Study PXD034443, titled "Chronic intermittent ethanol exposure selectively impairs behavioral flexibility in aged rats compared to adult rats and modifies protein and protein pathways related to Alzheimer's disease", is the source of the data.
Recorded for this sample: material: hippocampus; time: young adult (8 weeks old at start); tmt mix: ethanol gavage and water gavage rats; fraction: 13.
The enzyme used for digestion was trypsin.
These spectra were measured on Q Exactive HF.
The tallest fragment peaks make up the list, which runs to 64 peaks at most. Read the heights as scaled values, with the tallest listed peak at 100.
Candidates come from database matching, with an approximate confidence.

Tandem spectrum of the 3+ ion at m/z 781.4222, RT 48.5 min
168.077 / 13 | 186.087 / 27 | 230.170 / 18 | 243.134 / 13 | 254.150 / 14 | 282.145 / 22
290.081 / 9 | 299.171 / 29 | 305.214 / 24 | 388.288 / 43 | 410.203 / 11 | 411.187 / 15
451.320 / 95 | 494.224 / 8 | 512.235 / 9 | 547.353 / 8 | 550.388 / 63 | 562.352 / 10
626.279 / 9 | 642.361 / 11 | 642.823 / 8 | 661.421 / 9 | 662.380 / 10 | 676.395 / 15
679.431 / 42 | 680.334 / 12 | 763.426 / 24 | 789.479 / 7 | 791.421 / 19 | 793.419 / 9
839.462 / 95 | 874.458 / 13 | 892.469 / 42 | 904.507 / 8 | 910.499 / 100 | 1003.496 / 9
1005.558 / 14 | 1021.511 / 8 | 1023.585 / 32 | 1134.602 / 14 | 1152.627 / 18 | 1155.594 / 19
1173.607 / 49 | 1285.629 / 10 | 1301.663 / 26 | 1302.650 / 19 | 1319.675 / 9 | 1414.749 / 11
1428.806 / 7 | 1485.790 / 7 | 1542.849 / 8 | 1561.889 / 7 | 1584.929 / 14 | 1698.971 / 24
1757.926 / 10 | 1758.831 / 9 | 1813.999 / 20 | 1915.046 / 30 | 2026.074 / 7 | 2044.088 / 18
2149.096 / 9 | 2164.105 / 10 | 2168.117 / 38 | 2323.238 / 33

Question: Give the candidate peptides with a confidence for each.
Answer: QGLETDNK[+304.2071]ELAC[+57.0215]EVK[+304.2071]
P(correct): 99%
Other possibilities: none

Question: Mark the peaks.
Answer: 451.32 y1; 550.39 y2; 679.43 y3; 839.46 y4; 910.50 y5; 1023.59 y6; 1152.63 y7; 1584.93 y8; 1698.97 y9; 1814.00 y10; 1915.05 y11; 2044.09 y12; 186.09 b2; 299.17 b3; 1319.68 b9; 661.42 y3-18; 2026.07 y12-18; 168.08 b2-18; 282.15 b3-17; 410.20 b4-18; 411.19 b4-17; 512.24 b5-17; 626.28 b6-18; 1173.61 b8-17; 1301.66 b9-18; 1302.65 b9-17; 1414.75 b10-18; 1485.79 b11-18; 243.13 int LE; 290.08 int C[+57.0215]E; 547.35 int NK[+304.2071]; 562.35 int K[+304.2071]E; 662.38 int DNK[+304.2071]; 676.40 int NK[+304.2071]E; 763.43 int TDNK[+304.2071]; 789.48 int NK[+304.2071]EL; 791.42 int DNK[+304.2071]E; 305.21 tag ion

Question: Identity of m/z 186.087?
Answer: The peak at m/z 186.087 belongs to b2, i.e. the first 2 residues (QG), charge 1+.

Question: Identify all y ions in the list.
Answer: y1, y2, y3, y4, y5, y6, y7, y8, y9, y10, y11 and y12.

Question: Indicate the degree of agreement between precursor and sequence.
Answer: The theoretical m/z is 781.4221, which gives an error of +0.1 ppm.

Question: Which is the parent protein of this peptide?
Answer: Myosin-10 (Myh10, Q9JLT0), residues 1227 to 1241.